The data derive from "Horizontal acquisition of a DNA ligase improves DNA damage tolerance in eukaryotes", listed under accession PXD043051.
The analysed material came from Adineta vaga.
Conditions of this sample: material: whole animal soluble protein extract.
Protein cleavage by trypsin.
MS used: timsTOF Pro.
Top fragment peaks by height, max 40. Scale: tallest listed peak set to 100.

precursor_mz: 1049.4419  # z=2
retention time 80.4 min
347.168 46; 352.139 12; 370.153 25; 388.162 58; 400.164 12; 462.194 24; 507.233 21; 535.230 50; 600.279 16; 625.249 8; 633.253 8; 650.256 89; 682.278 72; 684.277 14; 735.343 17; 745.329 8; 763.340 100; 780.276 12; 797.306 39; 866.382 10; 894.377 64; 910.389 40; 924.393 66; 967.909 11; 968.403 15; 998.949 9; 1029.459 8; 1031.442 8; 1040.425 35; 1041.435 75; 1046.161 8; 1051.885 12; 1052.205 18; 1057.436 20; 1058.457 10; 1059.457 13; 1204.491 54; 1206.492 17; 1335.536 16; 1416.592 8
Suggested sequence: YSHFDLMYMIDGYDGDR (very strong)
Mods: none
Theoretical neutral mass: 2096.8608 Da
Error: +4.0 ppm
Intensity explained: 86%
Cleavages seen: 13 of 16
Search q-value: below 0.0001
Neutral mass: 2096.869 Da
Stretches of unproven order: G12-Y13, G15-R17
Peak identities: {"347.168": "y3", "370.153": "b3-H2O", "388.162": "b3", "400.164": "internal HFD", "462.194": "y4", "507.233": "a4", "535.230": "b4", "650.256": "b5", "682.278": "y6", "735.343": "a6", "745.329": "b6-H2O", "763.340": "b6", "780.276": "y7-NH3", "797.306": "y7", "866.382": "a7", "894.377": "b7", "910.389": "y8", "924.393": "y15++", "967.909": "y16++", "968.403": "y16++ M+1", "1040.425": "prec-H2O++", "1041.435": "y9", "1057.436": "b8", "1204.491": "y10", "1335.536": "y11", "1416.592": "b11"}